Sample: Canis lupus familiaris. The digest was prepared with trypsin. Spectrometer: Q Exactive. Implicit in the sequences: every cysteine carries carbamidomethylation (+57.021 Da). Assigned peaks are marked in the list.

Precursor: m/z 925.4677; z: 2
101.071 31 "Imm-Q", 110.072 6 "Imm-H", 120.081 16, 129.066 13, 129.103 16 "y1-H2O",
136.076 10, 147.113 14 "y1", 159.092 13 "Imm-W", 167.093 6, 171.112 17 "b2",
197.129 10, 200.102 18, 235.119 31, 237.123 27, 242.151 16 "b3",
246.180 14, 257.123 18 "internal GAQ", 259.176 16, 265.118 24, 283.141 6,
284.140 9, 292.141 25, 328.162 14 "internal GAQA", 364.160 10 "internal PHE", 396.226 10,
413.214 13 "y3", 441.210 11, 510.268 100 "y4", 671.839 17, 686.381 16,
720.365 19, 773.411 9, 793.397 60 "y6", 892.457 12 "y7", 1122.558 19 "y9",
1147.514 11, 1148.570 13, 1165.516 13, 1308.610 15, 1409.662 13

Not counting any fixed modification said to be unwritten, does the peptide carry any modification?
No, none to report.

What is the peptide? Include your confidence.
LGAQATWTEVPWPHEK - 99%

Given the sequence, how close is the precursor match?
A theoretical m/z of 925.4652 puts the error at +2.7 ppm.